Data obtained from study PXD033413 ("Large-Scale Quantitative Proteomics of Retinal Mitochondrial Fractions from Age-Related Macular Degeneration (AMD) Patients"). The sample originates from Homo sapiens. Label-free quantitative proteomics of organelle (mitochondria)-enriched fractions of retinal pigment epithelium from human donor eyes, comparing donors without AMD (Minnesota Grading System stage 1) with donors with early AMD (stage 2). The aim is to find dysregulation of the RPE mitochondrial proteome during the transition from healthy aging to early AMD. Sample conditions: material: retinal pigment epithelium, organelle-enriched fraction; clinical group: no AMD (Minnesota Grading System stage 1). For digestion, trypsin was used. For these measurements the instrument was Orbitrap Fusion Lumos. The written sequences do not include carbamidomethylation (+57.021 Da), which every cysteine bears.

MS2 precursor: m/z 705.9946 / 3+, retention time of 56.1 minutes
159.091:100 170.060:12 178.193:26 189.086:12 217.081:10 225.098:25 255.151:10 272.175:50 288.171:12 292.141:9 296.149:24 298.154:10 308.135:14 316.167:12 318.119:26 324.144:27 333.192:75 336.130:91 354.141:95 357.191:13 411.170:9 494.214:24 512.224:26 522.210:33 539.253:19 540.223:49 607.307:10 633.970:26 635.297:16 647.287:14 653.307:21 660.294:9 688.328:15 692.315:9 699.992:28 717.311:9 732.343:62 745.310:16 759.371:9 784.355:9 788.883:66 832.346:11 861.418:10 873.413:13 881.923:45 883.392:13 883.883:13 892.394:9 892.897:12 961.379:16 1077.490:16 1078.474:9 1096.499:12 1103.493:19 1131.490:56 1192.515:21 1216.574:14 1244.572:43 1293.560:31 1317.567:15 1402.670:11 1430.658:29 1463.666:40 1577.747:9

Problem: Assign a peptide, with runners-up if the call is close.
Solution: ESHWIGLTDSERENEWK
Probability correct: 99%

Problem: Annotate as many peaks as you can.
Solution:
159.091 → W immonium
189.086 → a2+
217.081 → b2+
225.098 → internal SH
296.149 → internal HW-CO
316.167 → y2-NH3+
324.144 → internal HW
333.192 → y2+
336.130 → b3-H2O+
354.141 → b3+
357.191 → internal WIG
512.224 → a4+
522.210 → b4-H2O+
539.253 → y8++
540.223 → b4+
633.970 → y15+++
635.297 → b5-H2O+
647.287 → y10++
653.307 → b5+
692.315 → b6-H2O+
699.992 → precursor-H2O+++
732.343 → y12++
788.883 → y13++
861.418 → y6+
873.413 → y14-NH3++
881.923 → y14++
883.392 → b15-H2O++
883.883 → b15-NH3++
892.394 → b15++
892.897 → b15++ 13C
1077.490 → y8+
1192.515 → y9+
1293.560 → y10+
1463.666 → y12+